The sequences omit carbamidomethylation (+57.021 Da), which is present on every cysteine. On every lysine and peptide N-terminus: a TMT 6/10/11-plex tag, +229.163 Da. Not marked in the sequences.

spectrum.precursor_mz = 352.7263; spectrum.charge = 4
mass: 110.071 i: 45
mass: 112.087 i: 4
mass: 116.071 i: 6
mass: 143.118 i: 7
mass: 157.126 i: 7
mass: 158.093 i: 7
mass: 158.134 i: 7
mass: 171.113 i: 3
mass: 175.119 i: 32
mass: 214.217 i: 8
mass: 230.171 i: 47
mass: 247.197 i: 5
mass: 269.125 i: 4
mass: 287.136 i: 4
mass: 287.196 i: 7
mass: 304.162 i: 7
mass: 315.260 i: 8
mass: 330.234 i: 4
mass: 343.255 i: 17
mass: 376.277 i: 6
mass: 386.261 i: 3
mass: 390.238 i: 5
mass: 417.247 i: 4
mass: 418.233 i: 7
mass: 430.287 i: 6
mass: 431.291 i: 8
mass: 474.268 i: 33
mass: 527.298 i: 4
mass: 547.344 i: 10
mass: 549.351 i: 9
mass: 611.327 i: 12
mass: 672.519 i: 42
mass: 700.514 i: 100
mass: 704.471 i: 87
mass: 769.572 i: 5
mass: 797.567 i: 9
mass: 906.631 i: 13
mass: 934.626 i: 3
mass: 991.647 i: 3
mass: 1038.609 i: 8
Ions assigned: b2 at 700.514; intact tag at 230.171; imm. H at 110.071; a2 at 672.519; y4 at 474.268; y1 at 175.119; b1 at 343.255; a4 at 906.631; y5 at 611.327; b3 at 797.567; a1 at 315.260; y1-NH3 at 158.093; y2 at 304.162; int(GL-CO) at 143.118; a3 at 769.572; y3 at 417.247; imm. R-NH3 at 112.087; y2-NH3 at 287.136; b4 at 934.626; b5 at 991.647; int(GL) at 171.113
Proposed peptides:
1) LKPHGLER | 0.99
Mods: only the fixed ones; Theoretical neutral mass: 1406.8764 Da; Precursor mass error: -0.2 ppm; Backbone bonds with an ion: 7 of 7; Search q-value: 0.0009; Protein match: Isoform 2 of GRB2-associated-binding protein 1 (GAB1, Q13480-2); Location: 537-544; Measured neutral mass: 1406.876 Da

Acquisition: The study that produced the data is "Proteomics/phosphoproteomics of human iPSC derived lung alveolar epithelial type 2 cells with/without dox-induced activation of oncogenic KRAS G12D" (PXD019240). The specimen is from Homo sapiens. Enzyme used for proteolysis: trypsin. Run on Q Exactive HF-X. Processing: isotope clusters collapsed and converted to charge 1; other peaks left as measured.